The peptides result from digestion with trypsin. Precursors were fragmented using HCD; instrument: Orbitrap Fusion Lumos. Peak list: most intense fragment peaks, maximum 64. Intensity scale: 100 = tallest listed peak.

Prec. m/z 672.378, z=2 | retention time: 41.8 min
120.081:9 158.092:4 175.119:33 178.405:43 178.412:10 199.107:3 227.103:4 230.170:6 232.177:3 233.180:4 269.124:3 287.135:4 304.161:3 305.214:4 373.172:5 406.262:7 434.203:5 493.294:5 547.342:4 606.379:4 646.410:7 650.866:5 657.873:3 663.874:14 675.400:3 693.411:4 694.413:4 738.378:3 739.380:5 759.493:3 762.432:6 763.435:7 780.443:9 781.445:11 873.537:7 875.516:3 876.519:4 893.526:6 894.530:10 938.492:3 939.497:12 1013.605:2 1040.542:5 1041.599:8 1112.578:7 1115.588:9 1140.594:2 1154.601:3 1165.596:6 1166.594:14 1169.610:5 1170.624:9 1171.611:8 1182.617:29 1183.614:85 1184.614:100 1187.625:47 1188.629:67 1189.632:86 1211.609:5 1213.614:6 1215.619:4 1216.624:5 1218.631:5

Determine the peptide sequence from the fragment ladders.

The uncharged mass of the precursor at m/z 672.378 (2+) is 1342.741 Da.

y series from the C-terminal end, starting value H2O + H+ (19.018):
y1 175.119: +156.101 = R
y2 304.161: +129.042 = E
y? 738.378: +434.217 = a stretch of undetermined residues
y? 938.492: +200.114 = a gap consistent with L/I + S, or T + V
From the final y ion to the full peptide (MH+): 405.26 = T with the terminal +304.21

Starting from a proton (1.007), the b series reads from the N-terminus:
b1 406.262: +405.255 = T with the terminal +304.21
b2 493.294: +87.032 = S
b3 606.379: +113.085 = L/I
b4 693.411: +87.032 = S
b5 780.443: +87.032 = S
b6 893.526: +113.083 = L/I
What is left from the last b ion to MH+ less water: 432.21 = a stretch of undetermined residues

Across the two ladders, b 893.526 to the complement of y 304.161: 147.07 = F

The matched peptide reads (+304.21)-TSISSLFER and has a calculated mass of 1342.742 Da. The ladders do not distinguish L from I.

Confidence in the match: 0.99
Ions assigned: 175.12: y1, 780.44: b5, 120.08: imm(F), 406.26: b1, 893.53: b6, 762.43: b5-H2O, 493.29: b2, 434.20: y3-NH3, 305.21: cleaved tag, 606.38: b3, 158.09: y1-NH3, 287.14: y2-NH3, 693.41: b4, 938.49: y8, 675.40: b4-H2O, 875.52: b6-H2O, 738.38: y6, 304.16: y2